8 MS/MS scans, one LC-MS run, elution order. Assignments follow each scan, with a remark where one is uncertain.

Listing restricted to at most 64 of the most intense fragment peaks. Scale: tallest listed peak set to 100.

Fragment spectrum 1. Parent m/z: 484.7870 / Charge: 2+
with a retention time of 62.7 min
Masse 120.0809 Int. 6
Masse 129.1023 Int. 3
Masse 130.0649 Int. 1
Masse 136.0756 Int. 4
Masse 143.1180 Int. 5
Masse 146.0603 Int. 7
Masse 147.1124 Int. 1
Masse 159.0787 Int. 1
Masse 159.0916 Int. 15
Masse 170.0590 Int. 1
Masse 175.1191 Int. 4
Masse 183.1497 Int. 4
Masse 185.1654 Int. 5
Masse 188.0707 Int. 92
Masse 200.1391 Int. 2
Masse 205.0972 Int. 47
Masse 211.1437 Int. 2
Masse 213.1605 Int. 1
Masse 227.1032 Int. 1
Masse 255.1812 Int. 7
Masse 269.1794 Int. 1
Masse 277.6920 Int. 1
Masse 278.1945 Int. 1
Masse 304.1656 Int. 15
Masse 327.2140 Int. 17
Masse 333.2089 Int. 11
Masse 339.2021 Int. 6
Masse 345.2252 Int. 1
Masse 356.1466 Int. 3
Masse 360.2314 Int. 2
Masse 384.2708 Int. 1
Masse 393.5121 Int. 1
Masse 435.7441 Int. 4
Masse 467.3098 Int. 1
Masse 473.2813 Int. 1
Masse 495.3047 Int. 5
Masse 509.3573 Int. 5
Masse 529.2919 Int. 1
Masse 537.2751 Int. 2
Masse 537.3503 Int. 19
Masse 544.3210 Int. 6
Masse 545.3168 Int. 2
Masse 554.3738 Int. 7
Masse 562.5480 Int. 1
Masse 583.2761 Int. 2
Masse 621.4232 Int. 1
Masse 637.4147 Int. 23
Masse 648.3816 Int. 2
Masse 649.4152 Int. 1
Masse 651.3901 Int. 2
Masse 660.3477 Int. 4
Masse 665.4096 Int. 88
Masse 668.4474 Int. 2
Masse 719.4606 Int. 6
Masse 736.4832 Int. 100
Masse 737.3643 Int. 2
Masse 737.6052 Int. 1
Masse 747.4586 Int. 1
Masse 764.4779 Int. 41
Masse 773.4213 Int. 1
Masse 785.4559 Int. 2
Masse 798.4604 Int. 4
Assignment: GIRPLQVW, secure, 99%
Intensity explained: 67%
Peaks accounted for:
* 736.48 = a7
* 665.41 = b6
* 205.10 = y1
* 764.48 = b7
* 637.41 = a6
* 537.35 = b5
* 327.21 = b3
* 304.17 = y2
* 159.09 = imm. W
* 333.21 = b6++
* 339.20 = PLQ internal
* 509.36 = a5
* 143.12 = a2
* 495.30 = RPLQ internal
* 183.15 = PL-CO internal
* 798.46 = y6
* 648.38 = b6-NH3
* 211.14 = PL internal
* 747.46 = b7-NH3
* 269.18 = b5++

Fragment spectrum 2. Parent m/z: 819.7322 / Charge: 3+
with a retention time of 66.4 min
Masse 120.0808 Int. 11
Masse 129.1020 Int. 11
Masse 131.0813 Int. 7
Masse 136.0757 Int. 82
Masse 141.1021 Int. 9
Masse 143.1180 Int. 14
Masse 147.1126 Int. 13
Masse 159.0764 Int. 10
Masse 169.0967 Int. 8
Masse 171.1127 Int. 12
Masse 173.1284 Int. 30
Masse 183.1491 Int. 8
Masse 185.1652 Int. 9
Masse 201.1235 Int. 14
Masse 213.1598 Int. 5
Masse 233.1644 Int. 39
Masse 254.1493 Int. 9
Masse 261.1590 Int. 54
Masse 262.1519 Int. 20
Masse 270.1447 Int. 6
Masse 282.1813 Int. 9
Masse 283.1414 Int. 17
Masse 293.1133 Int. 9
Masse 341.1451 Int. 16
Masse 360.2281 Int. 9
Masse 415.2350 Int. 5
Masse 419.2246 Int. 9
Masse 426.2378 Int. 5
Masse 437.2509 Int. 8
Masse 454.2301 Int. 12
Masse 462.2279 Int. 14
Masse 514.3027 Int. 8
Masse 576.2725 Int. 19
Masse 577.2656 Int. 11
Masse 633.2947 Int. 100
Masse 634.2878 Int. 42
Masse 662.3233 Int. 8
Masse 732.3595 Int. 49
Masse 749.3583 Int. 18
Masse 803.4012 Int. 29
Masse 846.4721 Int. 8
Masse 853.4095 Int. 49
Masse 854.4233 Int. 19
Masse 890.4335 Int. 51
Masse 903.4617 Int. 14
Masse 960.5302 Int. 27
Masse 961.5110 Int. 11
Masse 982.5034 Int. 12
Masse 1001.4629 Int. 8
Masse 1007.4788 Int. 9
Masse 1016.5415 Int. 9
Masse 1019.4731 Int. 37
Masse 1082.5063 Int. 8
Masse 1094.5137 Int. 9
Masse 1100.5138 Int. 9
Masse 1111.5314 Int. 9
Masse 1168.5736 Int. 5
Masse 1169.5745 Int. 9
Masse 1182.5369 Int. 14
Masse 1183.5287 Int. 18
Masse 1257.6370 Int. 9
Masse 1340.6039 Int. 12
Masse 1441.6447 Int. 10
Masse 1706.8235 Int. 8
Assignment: not identified

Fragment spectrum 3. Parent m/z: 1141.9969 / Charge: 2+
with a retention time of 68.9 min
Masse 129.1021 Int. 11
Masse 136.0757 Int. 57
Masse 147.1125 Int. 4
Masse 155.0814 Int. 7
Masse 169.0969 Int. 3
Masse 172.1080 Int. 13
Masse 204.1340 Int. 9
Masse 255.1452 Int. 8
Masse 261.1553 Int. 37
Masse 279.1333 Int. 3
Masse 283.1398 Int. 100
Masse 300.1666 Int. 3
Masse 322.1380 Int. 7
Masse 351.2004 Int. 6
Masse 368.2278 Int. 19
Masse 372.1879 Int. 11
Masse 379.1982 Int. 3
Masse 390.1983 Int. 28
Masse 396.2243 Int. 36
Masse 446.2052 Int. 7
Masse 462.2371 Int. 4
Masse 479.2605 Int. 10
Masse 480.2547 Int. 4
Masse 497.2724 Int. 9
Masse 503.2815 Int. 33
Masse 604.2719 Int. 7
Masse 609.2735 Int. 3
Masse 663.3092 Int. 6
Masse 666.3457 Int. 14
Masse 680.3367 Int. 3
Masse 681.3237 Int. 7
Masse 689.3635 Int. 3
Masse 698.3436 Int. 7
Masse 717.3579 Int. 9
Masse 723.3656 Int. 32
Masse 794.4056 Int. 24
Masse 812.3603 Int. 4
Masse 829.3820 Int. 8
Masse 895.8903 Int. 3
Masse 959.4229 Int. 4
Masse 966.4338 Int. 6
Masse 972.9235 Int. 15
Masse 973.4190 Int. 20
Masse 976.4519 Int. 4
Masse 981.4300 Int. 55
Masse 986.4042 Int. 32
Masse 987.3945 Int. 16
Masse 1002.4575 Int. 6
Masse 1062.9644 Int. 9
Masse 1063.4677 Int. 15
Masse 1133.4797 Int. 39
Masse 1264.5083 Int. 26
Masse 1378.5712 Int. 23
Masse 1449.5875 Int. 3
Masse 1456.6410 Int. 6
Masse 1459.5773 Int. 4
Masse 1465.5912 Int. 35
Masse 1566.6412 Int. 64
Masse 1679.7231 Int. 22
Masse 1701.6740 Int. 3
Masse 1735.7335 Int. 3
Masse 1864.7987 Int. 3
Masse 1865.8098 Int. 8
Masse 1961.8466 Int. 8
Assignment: SAYPGQITSNM(diox)FC(cam)AGYLEGGK, uncertain, 60%
Peaks accounted for:
* 283.14 = PGQ internal
* 1566.64 = y14
* 136.08 = imm. Y
* 981.43 = y18++
* 1133.48 = precursor-NH3++
* 261.16 = y3
* 396.22 = PGQI internal
* 1465.59 = y13
* 503.28 = y5
* 723.37 = y7
* 390.20 = y4
* 794.41 = y8
* 1378.57 = y12
* 1679.72 = y15
* 973.42 = y18-NH3++ 13C
* 972.92 = y18-NH3++
* 1063.47 = y19++ 13C
* 666.35 = y6
* 372.19 = y4-H2O
* 129.10 = y1-H2O
* 717.36 = b7
* 1062.96 = y19++
* 204.13 = y2
* 497.27 = PGQIT internal
* 1961.85 = y18
* 446.21 = YPGQ internal
* 604.27 = b6
* 155.08 = PG internal
* 322.14 = b3
* 1002.46 = b10-NH3
* 147.11 = y1
* 895.89 = y16-NH3++
* 1864.80 = y17
* 689.36 = a7

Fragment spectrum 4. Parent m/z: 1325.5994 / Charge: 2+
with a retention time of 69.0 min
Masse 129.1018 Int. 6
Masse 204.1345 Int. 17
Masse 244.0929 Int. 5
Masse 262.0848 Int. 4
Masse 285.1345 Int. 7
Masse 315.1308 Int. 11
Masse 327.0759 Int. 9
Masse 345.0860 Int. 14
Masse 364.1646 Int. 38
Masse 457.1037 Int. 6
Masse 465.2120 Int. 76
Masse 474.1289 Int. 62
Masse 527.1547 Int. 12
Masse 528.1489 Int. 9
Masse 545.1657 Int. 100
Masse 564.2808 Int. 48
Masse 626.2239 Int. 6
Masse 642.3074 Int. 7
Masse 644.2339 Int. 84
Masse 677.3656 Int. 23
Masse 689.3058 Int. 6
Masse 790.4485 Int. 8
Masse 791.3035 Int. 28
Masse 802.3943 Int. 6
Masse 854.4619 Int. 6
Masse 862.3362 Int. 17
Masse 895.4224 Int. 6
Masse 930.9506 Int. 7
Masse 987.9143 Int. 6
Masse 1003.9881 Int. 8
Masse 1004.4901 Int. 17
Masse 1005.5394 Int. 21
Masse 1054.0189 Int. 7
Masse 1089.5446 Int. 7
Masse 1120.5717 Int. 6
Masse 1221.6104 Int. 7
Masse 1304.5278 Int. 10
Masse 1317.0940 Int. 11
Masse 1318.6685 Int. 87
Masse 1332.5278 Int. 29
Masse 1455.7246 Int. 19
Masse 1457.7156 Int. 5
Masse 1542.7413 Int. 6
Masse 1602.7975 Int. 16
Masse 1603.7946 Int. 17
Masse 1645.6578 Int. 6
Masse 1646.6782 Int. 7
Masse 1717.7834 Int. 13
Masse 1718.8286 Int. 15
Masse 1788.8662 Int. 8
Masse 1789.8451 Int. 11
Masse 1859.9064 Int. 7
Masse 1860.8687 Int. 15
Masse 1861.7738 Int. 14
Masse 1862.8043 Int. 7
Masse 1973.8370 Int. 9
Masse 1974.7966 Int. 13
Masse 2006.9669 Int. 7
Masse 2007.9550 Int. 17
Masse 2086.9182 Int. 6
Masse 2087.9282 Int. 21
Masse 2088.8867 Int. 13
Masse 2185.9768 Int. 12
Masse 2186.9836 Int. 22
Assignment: C(pyrocam)SNEAVFAADFHPTDTNIIVTC(cam)GK, favoured, 70%
Peaks accounted for:
* 545.17 = b5
* 1318.67 = y12
* 644.23 = b6
* 465.21 = y4
* 474.13 = b4
* 564.28 = y5
* 364.16 = y3
* 1332.53 = b12
* 791.30 = b7
* 677.37 = y6
* 2186.98 = b20 13C
* 1005.54 = y9
* 1455.72 = y13
* 204.13 = y2
* 1603.79 = y14 13C
* 1004.49 = y18++ 13C
* 862.34 = b8
* 1602.80 = y14
* 345.09 = b3
* 527.15 = b5-H2O
* 2185.98 = b20
* 315.13 = NEA internal
* 1317.09 = precursor-NH3++
* 1304.53 = a12
* 1973.84 = b18
* 327.08 = b3-H2O
* 1003.99 = y18++
* 1788.87 = y16
* 790.45 = y7
* 285.13 = FH internal
* 2006.97 = y18
* 1859.91 = y17
* 1221.61 = y11
* 642.31 = PTDTNI internal
* 457.10 = b4-NH3
* 129.10 = y1-H2O
* 2086.92 = b19
* 626.22 = b6-H2O
* 1645.66 = b15
* 1120.57 = y10
* 244.09 = NE internal
* 262.08 = TC(cam) internal

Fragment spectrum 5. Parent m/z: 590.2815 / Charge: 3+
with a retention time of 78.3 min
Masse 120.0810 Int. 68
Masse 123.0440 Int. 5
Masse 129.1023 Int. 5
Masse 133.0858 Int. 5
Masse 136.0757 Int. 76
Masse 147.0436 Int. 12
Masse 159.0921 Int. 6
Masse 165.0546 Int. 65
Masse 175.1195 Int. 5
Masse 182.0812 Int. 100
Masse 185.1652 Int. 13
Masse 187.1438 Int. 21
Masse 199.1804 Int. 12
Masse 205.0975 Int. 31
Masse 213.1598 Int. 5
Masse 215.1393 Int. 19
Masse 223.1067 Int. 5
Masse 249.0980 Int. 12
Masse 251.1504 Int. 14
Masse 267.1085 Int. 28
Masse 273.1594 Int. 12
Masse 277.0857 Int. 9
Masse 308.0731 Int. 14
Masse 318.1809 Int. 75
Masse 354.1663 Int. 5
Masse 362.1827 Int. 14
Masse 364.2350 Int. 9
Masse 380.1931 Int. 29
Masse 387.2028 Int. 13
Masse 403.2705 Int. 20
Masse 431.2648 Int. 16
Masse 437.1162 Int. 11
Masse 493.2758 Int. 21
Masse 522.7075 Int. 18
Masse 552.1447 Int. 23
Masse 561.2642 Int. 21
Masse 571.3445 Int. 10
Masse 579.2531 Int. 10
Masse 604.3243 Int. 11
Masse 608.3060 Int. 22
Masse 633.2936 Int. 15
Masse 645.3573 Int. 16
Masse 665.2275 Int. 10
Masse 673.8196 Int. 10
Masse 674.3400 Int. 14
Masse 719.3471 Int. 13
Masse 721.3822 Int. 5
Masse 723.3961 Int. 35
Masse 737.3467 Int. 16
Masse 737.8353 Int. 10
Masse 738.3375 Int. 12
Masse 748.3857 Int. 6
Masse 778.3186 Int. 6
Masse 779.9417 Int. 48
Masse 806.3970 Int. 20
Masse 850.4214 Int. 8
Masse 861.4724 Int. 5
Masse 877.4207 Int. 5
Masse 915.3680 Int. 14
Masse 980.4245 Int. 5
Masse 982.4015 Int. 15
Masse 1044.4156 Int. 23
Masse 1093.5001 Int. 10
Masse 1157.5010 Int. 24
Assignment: FGIIC(cam)M(ox)EDLIHEIY, secure, 99%
Intensity explained: 48%
Protein's organism: Mus musculus
Peaks accounted for:
* 182.08 = y1
* 136.08 = imm. Y
* 318.18 = b3
* 120.08 = imm. F
* 205.10 = b2
* 380.19 = IHE internal
* 552.14 = C(cam)M(ox)ED internal
* 493.28 = LIHE internal
* 561.26 = y4
* 403.27 = a4
* 431.26 = b4
* 982.40 = b8
* 362.18 = IHE-H2O internal
* 674.34 = y5
* 387.20 = IIC(cam) internal
* 738.34 = b6
* 437.12 = C(cam)M(ox)E internal
* 737.84 = b12++
* 364.24 = LIH internal

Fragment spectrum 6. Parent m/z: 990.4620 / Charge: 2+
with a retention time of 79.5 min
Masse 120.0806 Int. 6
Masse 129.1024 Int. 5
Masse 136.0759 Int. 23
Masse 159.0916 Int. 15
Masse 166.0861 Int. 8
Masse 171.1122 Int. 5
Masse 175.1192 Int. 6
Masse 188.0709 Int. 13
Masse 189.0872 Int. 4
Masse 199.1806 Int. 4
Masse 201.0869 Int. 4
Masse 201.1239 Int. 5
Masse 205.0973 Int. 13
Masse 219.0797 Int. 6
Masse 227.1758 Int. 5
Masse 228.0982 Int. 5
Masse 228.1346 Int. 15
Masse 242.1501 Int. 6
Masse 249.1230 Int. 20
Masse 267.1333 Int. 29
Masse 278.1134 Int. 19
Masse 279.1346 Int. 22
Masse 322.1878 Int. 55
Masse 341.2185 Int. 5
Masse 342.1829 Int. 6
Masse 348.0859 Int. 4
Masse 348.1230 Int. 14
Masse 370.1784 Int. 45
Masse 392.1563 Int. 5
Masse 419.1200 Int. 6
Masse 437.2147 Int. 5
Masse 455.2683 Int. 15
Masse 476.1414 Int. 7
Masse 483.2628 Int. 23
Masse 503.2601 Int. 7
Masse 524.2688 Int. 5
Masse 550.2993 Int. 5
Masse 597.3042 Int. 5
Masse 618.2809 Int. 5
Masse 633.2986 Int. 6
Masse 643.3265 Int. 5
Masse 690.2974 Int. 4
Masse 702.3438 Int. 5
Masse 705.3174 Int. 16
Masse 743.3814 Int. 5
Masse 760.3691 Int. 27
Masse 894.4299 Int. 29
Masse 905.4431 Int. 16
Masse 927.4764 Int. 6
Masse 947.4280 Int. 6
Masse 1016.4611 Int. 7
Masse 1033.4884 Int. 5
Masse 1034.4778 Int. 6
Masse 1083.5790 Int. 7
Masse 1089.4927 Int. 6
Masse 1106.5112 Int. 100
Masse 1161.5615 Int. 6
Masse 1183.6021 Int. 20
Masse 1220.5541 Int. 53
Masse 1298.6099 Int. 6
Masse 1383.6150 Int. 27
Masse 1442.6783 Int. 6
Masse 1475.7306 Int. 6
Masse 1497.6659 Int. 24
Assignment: C(pyrocam)LLINYNPDSQELDFR, favoured, 70%
Peaks accounted for:
* 1106.51 = y9
* 322.19 = y2
* 1220.55 = y10
* 370.18 = b3
* 894.43 = y7
* 760.37 = b6
* 1383.62 = y11
* 1497.67 = y12
* 136.08 = imm. Y
* 483.26 = b4
* 278.11 = NY internal
* 455.27 = a4
* 228.13 = IN internal
* 342.18 = a3
* 175.12 = y1
* 1089.49 = y9-NH3
* 120.08 = imm. F
* 437.21 = y3
* 227.18 = LL internal
* 392.16 = NYN internal
* 341.22 = LIN internal
* 550.30 = y4
* 597.30 = b5
* 199.18 = LL-CO internal

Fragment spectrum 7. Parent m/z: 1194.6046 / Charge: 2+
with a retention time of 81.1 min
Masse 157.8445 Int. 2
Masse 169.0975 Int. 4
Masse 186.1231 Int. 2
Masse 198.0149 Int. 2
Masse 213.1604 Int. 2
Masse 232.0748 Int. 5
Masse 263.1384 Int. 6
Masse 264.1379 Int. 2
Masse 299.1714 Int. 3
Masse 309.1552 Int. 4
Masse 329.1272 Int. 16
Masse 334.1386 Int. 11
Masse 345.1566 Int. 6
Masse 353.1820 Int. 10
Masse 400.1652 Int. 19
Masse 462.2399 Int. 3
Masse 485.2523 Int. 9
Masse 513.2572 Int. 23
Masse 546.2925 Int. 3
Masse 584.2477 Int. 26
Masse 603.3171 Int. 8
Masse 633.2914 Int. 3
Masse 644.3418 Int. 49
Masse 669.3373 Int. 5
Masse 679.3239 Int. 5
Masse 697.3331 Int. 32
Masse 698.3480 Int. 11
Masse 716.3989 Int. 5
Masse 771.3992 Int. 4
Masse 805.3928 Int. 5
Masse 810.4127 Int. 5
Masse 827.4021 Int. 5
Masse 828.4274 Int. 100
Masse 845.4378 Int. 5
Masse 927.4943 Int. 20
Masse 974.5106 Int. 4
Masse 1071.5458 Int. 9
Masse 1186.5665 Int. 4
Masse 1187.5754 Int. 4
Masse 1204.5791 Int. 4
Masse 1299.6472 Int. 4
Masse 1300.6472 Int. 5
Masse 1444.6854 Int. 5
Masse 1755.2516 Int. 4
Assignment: FADVLGLEEETLGSVPSPAC(cam)ALL, probable, 90%
Intensity explained: 70%
Protein's organism: Mus musculus
Peaks accounted for:
* 828.43 = y8
* 644.34 = y6
* 584.25 = PSPAC(cam)A internal
* 927.49 = y9
* 400.17 = PAC(cam)A internal
* 329.13 = PAC(cam) internal
* 334.14 = b3
* 353.18 = PSPA internal
* 1071.55 = y11
* 603.32 = b6
* 345.16 = C(cam)AL internal
* 716.40 = b7
* 1300.65 = b12-H2O 13C
* 845.44 = b8
* 232.07 = AC(cam) internal
* 810.41 = y8-H2O
* 1187.58 = b11-H2O 13C
* 1299.65 = b12-H2O
* 1204.58 = b11
* 1186.57 = b11-H2O
* 169.10 = PA internal
* 546.29 = b5
* 213.16 = VL internal

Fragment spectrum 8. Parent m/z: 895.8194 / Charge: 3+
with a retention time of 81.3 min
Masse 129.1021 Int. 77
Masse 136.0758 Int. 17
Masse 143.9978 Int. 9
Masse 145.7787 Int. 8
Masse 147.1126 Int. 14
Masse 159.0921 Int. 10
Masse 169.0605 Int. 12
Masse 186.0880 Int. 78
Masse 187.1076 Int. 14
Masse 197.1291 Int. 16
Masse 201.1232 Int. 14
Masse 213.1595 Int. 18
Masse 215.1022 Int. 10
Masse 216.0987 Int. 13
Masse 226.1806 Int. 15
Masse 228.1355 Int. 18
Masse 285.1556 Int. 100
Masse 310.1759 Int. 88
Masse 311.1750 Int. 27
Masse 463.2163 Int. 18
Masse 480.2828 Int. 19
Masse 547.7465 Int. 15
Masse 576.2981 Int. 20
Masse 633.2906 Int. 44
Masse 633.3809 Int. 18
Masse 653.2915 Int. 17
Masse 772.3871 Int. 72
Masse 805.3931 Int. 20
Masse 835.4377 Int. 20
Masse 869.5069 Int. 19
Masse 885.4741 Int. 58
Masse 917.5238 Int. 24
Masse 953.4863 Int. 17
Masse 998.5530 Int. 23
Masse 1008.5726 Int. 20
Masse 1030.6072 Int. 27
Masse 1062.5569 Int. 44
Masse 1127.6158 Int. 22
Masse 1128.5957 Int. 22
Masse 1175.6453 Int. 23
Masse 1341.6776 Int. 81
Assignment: GQVLPAHTLLNTVDVELIYEGIKY, probable, 90%
Intensity explained: 62%
Protein's organism: Mus musculus
Peaks accounted for:
* 285.16 = b3
* 310.18 = y2
* 1341.68 = y11
* 186.09 = b2
* 772.39 = y6
* 885.47 = y7
* 1030.61 = b10
* 917.52 = b9
* 998.55 = y8
* 1127.62 = y9
* 835.44 = b16-H2O++
* 480.28 = y4
* 463.22 = IYEG internal
* 228.14 = QV internal
* 213.16 = VL internal
* 136.08 = imm. Y
* 201.12 = TV internal
* 187.11 = VD-CO internal
* 216.10 = NT internal
* 169.06 = b2-NH3
* 215.10 = VD internal

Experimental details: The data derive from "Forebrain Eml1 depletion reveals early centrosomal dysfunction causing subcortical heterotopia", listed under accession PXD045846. Sample from Mus musculus. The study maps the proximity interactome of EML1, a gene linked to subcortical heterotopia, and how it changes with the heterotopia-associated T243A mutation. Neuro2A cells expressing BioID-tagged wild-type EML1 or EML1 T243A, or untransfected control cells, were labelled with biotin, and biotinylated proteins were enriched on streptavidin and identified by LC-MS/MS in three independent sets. Recorded for this sample: strain: Neuro2A; material: cells; genotype: BioID-EML1 wild type; treatment: biotin; dose: 0.05 mM; extract: streptavidin pull-down of biotinylated proteins. Digestion: trypsin. Mass spectrometer: Q Exactive. Fragmentation method: HCD.